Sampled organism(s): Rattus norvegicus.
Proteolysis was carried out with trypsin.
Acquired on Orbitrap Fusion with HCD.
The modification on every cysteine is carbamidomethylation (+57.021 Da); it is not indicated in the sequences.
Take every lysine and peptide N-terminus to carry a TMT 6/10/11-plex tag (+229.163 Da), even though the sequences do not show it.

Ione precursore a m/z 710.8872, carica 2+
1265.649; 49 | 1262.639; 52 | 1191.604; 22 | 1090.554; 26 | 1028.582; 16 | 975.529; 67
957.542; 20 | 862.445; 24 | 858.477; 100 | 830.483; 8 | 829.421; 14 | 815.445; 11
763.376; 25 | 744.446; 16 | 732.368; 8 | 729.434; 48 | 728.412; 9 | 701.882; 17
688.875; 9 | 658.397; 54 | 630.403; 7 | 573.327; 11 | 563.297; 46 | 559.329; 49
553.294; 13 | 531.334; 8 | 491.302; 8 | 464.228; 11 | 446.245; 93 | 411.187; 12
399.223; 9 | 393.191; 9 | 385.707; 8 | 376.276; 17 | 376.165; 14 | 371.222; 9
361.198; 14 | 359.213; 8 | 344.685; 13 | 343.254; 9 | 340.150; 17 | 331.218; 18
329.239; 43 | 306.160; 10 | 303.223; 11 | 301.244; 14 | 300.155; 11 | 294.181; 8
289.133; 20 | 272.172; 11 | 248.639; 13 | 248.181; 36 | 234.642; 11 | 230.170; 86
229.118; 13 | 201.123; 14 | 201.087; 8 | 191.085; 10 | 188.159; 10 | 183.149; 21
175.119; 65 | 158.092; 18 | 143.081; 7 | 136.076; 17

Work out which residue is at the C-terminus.
Residue: arginine (R).

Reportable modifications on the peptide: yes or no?
No, nothing to report.

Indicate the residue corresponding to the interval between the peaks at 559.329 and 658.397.
The spacing of 99.068 matches valine (V), whose residue mass is 99.068.

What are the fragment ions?
175.119	y1 +R
306.160	y2 +M
393.191	y3 +S
464.228	y4 +A
563.297	y5 +V
763.376	y7 +AE
862.445	y8 +V
975.529	y9 +L
1090.554	y10 +D
331.218	b1 +T
446.245	b2 +D
559.329	b3 +L
658.397	b4 +V
729.434	b5 +A
858.477	b6 +E
957.542	b7 +V
1028.582	b8 +A
158.092	y1-NH3
289.133	y2-NH3
376.165	y3-NH3
303.223	a1
531.334	a3
630.403	a4
830.483	a6
701.882	prec-H2O²⁺
201.087	int AE
201.123	int DL-CO
229.118	int DL
300.155	int VAE
399.223	int DLVA
230.170	cleaved tag

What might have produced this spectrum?
- TDLVAEVASMR (99%)

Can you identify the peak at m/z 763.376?
m/z 763.376, ion y7, the last 7 residues (AEVASMR), charge 1+.

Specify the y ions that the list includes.
y1, y2, y3, y4, y5, y7, y8, y9 and y10.

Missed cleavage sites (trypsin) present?
Zero missed sites.